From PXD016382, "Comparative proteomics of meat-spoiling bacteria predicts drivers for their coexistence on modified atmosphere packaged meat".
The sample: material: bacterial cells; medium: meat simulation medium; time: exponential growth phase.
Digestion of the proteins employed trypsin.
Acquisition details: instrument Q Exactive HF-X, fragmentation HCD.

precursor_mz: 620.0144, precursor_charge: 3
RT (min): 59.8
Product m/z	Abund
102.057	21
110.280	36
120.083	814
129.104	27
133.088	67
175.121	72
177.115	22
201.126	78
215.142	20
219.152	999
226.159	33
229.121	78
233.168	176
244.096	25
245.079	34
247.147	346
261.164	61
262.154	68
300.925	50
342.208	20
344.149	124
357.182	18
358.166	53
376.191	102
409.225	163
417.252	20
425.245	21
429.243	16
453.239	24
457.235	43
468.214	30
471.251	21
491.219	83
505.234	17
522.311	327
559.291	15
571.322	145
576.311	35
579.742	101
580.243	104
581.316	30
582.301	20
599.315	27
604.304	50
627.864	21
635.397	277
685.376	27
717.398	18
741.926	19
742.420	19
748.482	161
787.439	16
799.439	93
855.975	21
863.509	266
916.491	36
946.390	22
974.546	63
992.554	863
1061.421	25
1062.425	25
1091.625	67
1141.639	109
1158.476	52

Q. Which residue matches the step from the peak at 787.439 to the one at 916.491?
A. It works out to 129.052, which fits glutamate (E) (residue mass 129.043).

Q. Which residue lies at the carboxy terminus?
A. The residue is arginine (R).

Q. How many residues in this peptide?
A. 15 amino acid residues.

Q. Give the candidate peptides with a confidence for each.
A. FLDIDIPKEIQEIER
Confidence: high, 99%

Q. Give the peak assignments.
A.
| m/z | ion |
|---|---|
| 120.083 | immonium F |
| 233.168 | a2+ |
| 571.322 | y9++ |
| 344.149 | int(DID) |
| 1141.639 | y9+ |
| 376.191 | b3+ |
| 799.439 | y13++ |
| 175.121 | y1+ |
| 261.164 | b2+ |
| 604.304 | b5+ |
| 457.235 | int(LDID) |
| 916.491 | y7+ |
| 576.311 | a5+ |
| 685.376 | y11++ |
| 102.057 | immonium E |
| 855.975 | y14++ |
| 627.864 | y10++ |
| 417.252 | y3+ |
| 342.208 | int(LDI) |
| 741.926 | y12++ |
| 717.398 | b6+ |
| 787.439 | y6+ |
Likely co-fragmented peptide: FVEDLILFSR, charge 2, m/z 619.85; its peaks: b2+ 247.147, y2+ 262.154, y3+ 409.225, b4+ 491.219, y4+ 522.311, y5+ 635.397, y6+ 748.482, y7+ 863.509, y8+ 992.554, y9+ 1091.625